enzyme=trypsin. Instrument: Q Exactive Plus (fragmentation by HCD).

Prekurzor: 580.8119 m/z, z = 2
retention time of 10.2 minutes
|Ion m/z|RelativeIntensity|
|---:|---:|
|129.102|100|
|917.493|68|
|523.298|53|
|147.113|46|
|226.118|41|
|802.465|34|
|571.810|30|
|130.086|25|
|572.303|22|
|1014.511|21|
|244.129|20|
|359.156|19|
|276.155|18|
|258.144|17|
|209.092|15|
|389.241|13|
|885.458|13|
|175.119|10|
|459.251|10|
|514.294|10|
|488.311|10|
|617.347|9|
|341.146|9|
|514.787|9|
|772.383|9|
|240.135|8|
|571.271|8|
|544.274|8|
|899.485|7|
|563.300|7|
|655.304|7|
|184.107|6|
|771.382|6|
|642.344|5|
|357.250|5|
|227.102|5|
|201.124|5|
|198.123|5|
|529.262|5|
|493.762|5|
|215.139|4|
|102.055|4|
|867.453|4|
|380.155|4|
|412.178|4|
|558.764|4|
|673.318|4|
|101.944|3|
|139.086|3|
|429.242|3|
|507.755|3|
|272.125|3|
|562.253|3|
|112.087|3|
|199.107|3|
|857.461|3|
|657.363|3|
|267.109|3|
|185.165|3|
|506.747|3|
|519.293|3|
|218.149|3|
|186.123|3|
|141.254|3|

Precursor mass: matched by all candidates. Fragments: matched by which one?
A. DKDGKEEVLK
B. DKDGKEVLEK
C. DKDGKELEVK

B, sequence DKDGKEVLEK. The matched b and y ions number 13 for A, 17 for B and 13 for C.

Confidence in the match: 99%
Assignments: 147.11 y1, 276.16 y2, 389.24 y3, 488.31 y4, 617.35 y5, 802.47 y7, 917.49 y8, 459.25 y8^2, 523.30 y9^2, 244.13 b2, 359.16 b3, 544.27 b5, 673.32 b6, 772.38 b7, 885.46 b8, 1014.51 b9, 507.76 b9^2, 129.10 y1-18, 130.09 y1-17, 258.14 y2-18, 899.49 y8-18, 514.29 y9-18^2, 514.79 y9-17^2, 226.12 b2-18, 227.10 b2-17, 341.15 b3-18, 655.30 b6-18, 867.45 b8-18, 571.81 precursor-18^2, 572.30 precursor-17^2, 186.12 GK internal, 429.24 KDGK internal, 102.06 imm. E